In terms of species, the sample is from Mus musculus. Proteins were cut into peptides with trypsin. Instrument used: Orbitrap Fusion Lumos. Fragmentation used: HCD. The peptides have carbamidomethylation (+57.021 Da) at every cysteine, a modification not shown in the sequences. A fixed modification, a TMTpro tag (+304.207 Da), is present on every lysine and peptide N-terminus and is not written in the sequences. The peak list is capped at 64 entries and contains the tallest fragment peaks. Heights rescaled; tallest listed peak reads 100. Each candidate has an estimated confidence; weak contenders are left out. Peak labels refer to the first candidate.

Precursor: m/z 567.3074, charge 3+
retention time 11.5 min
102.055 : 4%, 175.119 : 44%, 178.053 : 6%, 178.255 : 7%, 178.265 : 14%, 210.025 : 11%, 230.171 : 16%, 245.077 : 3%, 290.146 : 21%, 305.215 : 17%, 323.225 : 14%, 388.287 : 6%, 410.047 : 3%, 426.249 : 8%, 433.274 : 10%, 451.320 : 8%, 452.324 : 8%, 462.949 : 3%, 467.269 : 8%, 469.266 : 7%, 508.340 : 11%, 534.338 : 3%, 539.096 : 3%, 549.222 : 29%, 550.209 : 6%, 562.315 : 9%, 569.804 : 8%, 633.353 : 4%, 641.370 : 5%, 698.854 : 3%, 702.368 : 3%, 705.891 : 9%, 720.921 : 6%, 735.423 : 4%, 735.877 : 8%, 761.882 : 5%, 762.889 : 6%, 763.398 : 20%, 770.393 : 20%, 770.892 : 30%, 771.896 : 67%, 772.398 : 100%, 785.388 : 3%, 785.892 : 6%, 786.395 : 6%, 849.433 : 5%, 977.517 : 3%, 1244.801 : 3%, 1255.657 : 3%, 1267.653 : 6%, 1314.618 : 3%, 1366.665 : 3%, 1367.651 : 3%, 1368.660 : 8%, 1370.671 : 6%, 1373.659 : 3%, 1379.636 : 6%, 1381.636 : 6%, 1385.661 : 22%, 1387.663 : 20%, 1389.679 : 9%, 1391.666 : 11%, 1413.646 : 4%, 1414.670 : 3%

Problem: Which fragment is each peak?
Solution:
y1: 175.119
y2: 290.146
y4^2+: 426.249
y7^2+: 569.804
y8: 1267.653
b1: 433.274
b2: 562.315
b3: 633.353
b5: 849.433
b6^2+: 641.370
b7^2+: 705.891
b8^2+: 763.398
b4-H2O: 702.368
immonium E: 102.055
cleaved tag: 305.215

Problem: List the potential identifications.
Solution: QEASEKEDR
ID confidence: 0.99
Next best: none

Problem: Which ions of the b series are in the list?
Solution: b1, b2, b3, b5, b6, b7 and b8.

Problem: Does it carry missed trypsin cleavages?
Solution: 1, after K6.

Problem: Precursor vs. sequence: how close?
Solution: Theoretical m/z = 567.3084, thus error = -1.8 ppm.

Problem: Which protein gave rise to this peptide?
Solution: Leucine-rich repeat-containing protein 47 (Lrrc47, Q505F5), residues 273 to 281.